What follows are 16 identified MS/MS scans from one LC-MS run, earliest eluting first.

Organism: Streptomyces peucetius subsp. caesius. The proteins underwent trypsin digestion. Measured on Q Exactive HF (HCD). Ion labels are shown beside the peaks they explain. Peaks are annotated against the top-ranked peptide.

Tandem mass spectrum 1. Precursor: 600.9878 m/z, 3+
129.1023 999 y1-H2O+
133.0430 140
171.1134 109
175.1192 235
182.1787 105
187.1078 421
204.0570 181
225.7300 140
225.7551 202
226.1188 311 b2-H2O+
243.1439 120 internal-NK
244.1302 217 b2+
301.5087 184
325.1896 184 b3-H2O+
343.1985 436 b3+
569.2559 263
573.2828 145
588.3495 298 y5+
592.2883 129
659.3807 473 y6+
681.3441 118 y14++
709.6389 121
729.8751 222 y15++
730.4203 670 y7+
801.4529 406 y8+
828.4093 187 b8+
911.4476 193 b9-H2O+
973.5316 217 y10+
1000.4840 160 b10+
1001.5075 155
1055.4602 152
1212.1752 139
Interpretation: KDVPTTGETAAAAAQNKK (confidence 90%)

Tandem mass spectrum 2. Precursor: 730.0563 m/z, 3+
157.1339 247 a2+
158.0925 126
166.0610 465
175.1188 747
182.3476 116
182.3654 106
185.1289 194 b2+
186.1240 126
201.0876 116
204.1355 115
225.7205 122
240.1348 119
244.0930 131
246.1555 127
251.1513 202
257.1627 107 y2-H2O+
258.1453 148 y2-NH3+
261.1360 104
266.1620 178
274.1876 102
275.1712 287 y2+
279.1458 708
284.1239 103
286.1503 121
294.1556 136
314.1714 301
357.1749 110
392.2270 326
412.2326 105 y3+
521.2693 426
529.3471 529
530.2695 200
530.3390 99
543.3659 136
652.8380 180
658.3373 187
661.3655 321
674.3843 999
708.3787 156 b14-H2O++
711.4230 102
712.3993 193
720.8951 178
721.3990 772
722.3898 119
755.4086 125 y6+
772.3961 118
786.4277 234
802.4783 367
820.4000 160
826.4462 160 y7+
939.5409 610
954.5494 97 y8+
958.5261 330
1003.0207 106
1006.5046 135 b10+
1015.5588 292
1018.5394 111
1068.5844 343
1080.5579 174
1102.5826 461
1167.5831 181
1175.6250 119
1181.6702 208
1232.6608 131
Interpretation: ALLDAHRGGDVEKATEIHQK (confidence 90%)

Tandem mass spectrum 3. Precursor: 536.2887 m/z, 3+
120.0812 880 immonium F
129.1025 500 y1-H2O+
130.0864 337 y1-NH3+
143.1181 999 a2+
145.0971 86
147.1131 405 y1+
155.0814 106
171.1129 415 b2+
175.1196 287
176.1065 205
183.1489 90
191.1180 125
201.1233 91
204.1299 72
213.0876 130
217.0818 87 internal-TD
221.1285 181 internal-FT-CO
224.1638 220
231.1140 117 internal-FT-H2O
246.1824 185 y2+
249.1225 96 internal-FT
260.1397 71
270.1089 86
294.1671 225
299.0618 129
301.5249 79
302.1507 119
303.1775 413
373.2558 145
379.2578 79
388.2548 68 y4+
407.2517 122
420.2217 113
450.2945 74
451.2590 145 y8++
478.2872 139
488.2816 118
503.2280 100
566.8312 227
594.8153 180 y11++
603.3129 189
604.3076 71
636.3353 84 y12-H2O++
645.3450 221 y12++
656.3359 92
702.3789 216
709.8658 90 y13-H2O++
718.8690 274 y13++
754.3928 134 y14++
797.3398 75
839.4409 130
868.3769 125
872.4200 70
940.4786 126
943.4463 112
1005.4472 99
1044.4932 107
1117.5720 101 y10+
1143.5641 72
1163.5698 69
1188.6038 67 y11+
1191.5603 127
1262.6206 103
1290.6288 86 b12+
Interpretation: VAFTATDERVEAAVK (confidence 99%)

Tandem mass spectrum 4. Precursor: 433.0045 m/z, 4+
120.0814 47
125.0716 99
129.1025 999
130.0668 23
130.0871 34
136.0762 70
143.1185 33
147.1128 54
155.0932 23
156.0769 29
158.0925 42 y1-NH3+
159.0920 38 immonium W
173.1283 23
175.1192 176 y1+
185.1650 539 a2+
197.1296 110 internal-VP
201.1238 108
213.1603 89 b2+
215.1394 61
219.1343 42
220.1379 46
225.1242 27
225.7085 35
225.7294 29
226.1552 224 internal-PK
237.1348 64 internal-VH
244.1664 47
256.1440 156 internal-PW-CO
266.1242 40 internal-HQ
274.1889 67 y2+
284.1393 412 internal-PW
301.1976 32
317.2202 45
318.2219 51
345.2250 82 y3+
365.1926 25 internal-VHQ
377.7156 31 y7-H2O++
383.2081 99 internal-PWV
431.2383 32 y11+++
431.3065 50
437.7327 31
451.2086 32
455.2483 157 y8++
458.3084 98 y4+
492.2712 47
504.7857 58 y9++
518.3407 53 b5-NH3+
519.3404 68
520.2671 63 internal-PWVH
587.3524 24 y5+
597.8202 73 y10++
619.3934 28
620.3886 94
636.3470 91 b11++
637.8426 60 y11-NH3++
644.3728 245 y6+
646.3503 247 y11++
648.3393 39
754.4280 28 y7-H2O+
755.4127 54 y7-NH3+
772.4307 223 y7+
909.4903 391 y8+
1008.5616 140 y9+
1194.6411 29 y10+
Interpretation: IVPKPWVHQGELAVR (confidence 99%)

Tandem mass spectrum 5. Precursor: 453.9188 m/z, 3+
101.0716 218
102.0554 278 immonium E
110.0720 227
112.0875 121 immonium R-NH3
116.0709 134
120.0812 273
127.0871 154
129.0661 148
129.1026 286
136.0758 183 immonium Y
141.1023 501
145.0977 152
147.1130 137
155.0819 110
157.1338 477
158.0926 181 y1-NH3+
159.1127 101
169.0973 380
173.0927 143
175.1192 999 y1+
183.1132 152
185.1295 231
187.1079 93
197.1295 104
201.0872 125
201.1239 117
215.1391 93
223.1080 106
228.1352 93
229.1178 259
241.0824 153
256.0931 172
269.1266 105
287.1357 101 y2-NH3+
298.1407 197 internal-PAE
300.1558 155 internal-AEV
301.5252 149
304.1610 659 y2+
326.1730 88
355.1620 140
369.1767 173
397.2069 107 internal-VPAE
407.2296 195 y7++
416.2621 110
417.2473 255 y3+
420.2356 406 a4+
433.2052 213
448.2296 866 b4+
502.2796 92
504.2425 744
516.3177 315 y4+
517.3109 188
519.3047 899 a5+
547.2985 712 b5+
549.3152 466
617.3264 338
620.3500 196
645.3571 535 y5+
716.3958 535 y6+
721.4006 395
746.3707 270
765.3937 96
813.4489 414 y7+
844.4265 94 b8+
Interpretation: RGYAVPAEVLER (confidence 99%)

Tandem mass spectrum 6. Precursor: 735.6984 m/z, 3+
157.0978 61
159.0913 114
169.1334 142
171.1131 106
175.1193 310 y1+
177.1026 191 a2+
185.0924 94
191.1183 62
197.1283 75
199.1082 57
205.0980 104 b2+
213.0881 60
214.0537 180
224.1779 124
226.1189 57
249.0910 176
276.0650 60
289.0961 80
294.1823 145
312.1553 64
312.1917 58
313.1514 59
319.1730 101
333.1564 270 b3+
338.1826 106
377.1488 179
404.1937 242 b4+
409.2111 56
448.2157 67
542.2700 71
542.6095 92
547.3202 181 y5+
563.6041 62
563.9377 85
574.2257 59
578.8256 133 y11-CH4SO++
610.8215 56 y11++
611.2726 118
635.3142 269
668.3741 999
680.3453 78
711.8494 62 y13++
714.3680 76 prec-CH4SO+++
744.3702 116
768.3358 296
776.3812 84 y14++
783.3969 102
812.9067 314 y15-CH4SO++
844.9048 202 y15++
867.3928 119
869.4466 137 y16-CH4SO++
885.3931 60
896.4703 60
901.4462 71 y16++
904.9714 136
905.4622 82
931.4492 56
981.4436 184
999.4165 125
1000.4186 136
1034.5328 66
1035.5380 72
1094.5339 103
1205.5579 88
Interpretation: GFQAIHESDM(ox)ALRADLSTAR (confidence 90%)

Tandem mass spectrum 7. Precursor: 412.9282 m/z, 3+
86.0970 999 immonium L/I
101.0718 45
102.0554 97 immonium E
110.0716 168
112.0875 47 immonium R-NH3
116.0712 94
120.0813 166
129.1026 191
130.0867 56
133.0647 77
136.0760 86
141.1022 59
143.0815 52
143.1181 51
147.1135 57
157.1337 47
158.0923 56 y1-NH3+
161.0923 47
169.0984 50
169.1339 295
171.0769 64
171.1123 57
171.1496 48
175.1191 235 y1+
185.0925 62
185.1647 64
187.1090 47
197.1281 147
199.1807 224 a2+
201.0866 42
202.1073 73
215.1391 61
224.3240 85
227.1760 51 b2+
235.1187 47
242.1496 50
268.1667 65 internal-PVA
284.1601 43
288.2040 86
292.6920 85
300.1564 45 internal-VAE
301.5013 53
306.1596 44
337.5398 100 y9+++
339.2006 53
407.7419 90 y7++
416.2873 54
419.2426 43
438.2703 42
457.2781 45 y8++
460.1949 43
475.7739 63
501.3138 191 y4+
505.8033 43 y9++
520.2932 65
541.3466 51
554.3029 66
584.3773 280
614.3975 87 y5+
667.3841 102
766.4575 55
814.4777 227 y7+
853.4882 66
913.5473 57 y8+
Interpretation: ILPVAELPKTR (confidence 99%)

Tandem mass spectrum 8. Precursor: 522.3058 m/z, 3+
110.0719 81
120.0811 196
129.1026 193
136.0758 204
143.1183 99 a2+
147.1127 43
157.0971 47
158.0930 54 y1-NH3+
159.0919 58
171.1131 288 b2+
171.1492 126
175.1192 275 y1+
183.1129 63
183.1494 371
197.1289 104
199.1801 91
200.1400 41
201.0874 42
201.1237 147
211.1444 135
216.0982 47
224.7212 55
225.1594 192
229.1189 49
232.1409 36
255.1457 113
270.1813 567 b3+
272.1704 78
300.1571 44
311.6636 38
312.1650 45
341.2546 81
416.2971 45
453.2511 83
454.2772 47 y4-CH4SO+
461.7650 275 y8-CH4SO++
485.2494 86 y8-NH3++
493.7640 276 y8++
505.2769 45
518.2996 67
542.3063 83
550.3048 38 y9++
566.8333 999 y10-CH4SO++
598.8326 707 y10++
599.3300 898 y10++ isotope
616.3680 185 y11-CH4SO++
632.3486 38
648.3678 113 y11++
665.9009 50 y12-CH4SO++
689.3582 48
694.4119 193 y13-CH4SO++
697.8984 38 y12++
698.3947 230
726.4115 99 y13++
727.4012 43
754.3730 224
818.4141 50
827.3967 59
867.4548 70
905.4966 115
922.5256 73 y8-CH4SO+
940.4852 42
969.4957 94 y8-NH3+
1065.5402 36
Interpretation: LGVVPIPTNRPM(ox)VR (confidence 99%)

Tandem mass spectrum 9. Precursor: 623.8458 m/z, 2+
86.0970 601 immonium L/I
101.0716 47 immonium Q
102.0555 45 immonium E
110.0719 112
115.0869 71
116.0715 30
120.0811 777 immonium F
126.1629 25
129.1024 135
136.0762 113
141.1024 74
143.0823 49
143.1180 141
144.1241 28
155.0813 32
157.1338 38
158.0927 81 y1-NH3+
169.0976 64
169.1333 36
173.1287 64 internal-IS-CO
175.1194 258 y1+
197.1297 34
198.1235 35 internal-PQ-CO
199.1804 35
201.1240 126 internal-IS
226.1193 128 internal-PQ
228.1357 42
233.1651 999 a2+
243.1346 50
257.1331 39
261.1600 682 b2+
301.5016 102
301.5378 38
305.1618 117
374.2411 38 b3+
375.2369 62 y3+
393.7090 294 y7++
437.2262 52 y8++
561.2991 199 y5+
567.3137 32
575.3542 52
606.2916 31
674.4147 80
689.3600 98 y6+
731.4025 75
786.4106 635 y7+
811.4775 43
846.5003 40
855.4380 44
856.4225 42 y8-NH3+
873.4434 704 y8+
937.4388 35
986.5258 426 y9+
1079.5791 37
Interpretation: FLISPQGEVTR (confidence 99%)

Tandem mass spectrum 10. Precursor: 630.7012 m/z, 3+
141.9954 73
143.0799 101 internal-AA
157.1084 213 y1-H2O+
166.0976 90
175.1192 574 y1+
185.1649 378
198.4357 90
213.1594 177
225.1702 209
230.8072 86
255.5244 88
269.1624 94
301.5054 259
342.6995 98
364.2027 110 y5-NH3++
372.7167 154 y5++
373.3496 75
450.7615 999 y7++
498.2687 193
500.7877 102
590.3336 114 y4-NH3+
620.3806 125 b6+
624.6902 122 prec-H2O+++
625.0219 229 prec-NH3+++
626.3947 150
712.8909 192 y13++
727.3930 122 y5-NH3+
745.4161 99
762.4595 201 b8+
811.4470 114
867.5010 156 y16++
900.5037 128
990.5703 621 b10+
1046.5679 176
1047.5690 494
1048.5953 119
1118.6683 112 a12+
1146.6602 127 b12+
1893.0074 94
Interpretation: RLPVPGAALDGVHYLRR (confidence 90%)

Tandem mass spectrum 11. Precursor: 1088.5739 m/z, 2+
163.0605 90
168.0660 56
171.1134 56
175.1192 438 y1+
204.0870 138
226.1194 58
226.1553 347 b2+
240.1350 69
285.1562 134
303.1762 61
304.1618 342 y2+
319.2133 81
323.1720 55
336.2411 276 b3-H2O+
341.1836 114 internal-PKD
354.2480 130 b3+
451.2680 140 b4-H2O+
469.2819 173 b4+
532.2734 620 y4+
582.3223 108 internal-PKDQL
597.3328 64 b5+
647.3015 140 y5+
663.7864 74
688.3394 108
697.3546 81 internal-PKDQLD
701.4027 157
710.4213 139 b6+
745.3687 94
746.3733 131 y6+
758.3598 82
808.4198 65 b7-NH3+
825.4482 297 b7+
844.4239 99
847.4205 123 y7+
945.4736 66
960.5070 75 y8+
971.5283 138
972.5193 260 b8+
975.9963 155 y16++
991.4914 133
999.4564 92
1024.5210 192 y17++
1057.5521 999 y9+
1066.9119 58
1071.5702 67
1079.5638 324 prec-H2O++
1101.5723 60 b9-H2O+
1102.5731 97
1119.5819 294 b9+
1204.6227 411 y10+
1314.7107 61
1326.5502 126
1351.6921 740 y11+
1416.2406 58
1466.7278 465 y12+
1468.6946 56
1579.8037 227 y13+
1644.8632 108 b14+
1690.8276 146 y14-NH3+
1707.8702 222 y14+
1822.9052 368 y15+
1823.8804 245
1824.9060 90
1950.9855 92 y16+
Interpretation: KPKDQLDFFPLTVDVEER (confidence 99%)

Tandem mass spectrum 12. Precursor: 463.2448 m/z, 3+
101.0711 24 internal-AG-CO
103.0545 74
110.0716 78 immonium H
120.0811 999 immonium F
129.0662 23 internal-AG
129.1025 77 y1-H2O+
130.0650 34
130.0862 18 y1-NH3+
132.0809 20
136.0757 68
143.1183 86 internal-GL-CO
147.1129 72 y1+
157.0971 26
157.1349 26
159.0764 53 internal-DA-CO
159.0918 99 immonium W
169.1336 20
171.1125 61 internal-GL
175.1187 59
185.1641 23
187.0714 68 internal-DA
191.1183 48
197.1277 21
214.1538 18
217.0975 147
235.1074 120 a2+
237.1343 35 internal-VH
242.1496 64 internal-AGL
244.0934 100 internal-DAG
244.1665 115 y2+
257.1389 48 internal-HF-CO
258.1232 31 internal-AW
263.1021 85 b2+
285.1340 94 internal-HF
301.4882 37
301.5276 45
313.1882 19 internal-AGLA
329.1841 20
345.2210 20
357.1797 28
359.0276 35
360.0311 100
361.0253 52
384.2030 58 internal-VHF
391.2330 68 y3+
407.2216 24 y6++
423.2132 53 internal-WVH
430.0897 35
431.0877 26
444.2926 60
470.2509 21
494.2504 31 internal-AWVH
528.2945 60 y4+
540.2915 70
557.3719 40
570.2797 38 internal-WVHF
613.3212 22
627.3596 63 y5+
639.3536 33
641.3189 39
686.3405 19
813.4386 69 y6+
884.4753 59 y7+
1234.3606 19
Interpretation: FDAGLAWVHFPK (confidence 99%)

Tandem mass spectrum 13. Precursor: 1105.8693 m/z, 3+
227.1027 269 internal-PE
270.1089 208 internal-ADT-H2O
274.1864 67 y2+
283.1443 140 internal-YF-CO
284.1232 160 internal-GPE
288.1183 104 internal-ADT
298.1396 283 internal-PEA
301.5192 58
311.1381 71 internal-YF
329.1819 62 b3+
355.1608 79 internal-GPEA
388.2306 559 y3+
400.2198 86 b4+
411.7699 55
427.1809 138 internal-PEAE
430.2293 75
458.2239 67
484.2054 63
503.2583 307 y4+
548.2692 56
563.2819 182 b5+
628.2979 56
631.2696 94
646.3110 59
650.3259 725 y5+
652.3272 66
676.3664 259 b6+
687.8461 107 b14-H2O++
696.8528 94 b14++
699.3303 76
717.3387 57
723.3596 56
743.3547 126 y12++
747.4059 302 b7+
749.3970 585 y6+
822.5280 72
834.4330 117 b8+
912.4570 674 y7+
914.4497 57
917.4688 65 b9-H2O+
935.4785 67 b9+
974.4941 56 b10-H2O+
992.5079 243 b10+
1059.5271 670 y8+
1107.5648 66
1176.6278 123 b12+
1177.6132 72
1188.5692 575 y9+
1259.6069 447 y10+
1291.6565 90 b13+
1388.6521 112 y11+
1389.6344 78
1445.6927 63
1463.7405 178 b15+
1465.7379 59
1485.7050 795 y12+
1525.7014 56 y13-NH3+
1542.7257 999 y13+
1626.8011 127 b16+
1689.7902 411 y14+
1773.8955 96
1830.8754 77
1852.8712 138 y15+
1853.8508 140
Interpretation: KAEAYLASTGIADTAYFGPEAEFYVFDNVR (confidence 99%)

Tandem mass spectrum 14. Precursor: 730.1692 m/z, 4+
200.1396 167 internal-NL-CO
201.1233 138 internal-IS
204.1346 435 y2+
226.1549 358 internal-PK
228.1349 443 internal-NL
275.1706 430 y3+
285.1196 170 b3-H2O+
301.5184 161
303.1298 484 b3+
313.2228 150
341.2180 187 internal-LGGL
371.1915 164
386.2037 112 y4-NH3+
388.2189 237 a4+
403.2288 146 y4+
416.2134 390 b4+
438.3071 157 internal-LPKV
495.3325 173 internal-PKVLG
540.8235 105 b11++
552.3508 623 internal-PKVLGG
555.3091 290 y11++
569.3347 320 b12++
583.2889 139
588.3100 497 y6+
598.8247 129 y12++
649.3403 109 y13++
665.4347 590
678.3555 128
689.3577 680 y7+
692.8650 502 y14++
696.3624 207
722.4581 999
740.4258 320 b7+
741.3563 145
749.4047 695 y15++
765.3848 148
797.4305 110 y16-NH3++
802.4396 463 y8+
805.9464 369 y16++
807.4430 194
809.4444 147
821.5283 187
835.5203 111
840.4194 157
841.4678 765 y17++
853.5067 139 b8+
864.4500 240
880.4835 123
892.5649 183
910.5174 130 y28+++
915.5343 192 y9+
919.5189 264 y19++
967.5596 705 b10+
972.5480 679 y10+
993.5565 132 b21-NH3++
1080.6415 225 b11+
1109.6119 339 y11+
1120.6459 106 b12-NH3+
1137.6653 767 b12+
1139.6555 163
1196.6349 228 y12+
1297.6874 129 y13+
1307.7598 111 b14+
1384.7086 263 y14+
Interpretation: STNLPKVLGGLGVAIISTSHGLLTGQQAGK (confidence 99%)

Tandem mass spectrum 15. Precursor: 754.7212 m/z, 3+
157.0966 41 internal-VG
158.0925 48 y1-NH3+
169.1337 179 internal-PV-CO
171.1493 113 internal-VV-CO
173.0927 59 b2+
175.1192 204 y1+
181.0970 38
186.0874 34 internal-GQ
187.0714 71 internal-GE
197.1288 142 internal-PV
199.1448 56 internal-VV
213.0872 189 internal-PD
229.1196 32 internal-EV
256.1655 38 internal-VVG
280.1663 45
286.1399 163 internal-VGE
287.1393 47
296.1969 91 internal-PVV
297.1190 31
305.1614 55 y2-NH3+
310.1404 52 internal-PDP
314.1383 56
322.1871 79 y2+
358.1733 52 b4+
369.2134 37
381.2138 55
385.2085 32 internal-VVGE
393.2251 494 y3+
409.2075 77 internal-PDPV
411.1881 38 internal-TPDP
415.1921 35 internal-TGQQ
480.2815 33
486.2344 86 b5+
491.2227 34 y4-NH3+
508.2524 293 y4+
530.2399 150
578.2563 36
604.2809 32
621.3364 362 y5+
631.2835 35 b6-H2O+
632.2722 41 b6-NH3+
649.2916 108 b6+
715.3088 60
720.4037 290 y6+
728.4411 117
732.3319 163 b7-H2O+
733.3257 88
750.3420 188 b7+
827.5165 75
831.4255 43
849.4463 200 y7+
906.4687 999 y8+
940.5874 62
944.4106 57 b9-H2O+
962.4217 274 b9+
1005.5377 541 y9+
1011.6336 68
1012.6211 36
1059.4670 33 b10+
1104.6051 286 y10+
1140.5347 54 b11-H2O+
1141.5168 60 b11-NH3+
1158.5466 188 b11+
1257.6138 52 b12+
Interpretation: ATGQQYTPDPVVVGEVLDAFR (confidence 99%)

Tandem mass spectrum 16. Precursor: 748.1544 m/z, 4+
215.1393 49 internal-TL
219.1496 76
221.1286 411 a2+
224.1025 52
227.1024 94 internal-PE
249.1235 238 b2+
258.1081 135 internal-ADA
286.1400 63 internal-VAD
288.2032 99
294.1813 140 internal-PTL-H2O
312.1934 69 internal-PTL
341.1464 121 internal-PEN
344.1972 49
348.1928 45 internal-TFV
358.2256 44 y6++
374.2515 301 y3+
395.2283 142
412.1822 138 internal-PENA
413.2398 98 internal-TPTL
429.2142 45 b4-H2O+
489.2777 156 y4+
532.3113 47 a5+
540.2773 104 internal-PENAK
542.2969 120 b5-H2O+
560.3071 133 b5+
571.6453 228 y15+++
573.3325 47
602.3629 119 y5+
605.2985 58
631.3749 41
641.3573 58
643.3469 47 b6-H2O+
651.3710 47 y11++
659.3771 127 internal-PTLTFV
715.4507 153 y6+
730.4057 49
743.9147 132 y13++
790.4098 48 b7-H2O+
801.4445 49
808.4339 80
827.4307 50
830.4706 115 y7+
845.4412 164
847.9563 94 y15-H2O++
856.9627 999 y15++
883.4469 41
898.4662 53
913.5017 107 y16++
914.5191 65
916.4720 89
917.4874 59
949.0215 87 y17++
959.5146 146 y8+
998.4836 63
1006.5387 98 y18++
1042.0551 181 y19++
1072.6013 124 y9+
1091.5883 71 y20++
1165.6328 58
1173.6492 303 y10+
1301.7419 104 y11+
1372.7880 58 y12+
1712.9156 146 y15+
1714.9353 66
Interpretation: FTPTLTFVADALPENAKTIEDLLDKAR (confidence 99%)